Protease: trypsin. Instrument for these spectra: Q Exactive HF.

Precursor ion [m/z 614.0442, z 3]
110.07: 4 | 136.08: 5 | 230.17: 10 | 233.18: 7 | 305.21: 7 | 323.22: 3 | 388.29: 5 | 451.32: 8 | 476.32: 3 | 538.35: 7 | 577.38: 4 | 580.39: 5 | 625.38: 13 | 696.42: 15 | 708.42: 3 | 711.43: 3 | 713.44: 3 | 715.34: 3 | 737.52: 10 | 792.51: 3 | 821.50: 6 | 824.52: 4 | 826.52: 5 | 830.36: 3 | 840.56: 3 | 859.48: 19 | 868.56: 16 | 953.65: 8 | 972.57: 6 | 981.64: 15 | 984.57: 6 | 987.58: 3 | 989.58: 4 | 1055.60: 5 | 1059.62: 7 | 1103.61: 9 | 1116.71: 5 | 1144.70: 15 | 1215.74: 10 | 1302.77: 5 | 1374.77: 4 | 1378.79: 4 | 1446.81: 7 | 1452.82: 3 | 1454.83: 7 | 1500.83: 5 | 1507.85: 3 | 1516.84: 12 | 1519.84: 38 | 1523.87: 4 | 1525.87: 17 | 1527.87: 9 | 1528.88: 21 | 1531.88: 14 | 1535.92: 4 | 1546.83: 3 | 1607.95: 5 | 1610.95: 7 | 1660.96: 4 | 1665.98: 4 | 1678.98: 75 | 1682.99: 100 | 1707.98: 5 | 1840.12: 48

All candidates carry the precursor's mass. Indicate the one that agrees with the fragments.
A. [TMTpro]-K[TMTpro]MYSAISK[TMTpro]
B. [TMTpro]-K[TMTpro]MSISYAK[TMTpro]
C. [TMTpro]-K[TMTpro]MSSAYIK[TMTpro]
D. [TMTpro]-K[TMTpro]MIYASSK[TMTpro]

[TMTpro]-K[TMTpro]MIYASSK[TMTpro], candidate D. In terms of matched b and y ions, the counts are 7 for A, 5 for B, 5 for C and 13 for D.

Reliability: firm
Marked peaks: 1840.12 (precursor); 859.48 (y5); 868.56 (b2); 981.64 (b3); 696.42 (y4); 1144.70 (b4); 625.38 (y3); 737.52 (b1); 1215.74 (b5); 1103.61 (y7); 451.32 (y1); 953.65 (a3); 305.21 (tag ion); 538.35 (y2); 972.57 (y6); 1302.77 (b6); 136.08 (Y immonium); 1116.71 (a4); 840.56 (a2)